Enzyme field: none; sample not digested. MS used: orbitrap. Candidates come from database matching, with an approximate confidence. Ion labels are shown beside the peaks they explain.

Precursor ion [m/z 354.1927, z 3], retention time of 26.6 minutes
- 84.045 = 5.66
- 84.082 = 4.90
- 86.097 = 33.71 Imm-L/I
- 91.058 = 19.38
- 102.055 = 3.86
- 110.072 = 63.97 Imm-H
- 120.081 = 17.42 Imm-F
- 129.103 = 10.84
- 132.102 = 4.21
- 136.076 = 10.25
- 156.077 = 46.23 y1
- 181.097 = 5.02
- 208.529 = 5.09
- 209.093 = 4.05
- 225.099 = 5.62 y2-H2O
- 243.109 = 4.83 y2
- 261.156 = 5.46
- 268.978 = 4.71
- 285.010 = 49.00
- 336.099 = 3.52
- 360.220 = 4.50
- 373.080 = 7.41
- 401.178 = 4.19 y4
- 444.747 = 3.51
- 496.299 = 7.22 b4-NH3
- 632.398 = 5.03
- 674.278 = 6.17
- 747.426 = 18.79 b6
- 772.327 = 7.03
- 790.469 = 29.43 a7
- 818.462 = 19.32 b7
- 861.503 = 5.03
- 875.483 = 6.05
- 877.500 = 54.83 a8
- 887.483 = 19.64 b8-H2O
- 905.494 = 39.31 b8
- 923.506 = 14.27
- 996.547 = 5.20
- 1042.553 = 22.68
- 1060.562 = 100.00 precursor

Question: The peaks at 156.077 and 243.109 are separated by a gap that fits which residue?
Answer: The gap equals 87.032 and corresponds to serine (S), which has a residue mass of 87.032.

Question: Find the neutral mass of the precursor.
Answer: In daltons, 1059.556, from (m/z − 1.00728) × 3.

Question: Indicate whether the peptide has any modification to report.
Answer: Negative.

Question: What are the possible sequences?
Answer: RRISFSASH
How sure: high
Runners-up: none found

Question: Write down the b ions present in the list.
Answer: b6, b7 and b8.

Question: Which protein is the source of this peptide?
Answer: 6-pyruvoyl tetrahydrobiopterin synthase (PTS, Q03393), residues 16 to 24.